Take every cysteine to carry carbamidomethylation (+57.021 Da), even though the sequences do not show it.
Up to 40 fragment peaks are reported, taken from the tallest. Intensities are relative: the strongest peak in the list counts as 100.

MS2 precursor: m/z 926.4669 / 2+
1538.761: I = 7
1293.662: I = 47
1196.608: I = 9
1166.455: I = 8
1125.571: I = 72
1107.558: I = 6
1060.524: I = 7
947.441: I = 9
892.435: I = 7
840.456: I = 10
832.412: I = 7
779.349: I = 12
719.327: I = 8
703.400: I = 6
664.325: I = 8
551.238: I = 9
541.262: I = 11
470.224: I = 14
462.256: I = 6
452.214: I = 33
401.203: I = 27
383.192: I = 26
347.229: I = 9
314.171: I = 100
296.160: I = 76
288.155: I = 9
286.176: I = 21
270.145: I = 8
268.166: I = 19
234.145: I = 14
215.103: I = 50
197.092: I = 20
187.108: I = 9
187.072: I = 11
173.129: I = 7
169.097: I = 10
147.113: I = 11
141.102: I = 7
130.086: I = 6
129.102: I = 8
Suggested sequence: [+42.0106]-ATVSSAPAPGMHQIDLSK (99%)
Modifications: acetylation on the N-terminus
Chemical formula: C79H130N22O27S
Calculated mass: 1850.9196 Da
Mass error: -0.2 ppm
Bond coverage: 12 of 17
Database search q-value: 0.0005
Organism: Spodoptera frugiperda
Observed mass: 1850.919 Da
Fragment matches: 129.102: y1-H2O | 130.086: y1-NH3 | 141.102: int. AP-CO | 147.113: y1 | 169.097: int. AP | 187.108: a2 | 197.092: b2-H2O | 215.103: b2 | 234.145: y2 | 270.145: int. TVS-H2O | 286.176: a3 | 288.155: int. TVS | 296.160: b3-H2O | 314.171: b3 | 347.229: y3 | 383.192: b4-H2O | 401.203: b4 | 462.256: y4 | 470.224: b5-H2O | 541.262: b6-H2O | 551.238: int. PGMHQ | 664.325: int. PGMHQI | 703.400: y6 | 840.456: y7 | 1107.558: y10-H2O | 1125.571: y10 | 1196.608: y11 | 1293.662: y12 | 1538.761: y15

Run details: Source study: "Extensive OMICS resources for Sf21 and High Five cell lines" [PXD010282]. Organisms in this study: Spodoptera frugiperda and Trichoplusia ni. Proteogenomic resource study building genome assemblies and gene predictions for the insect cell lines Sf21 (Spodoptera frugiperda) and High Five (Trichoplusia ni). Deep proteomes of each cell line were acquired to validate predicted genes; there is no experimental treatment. The sample: strain: Sf21; material: cells; extract: tryptic peptides, high pH reversed-phase prefractionated; method: MaxQuant Andromeda peak list, HCD FTMS. The enzyme used for digestion was trypsin. Processing: isotope clusters collapsed and converted to charge 1; other peaks left as measured.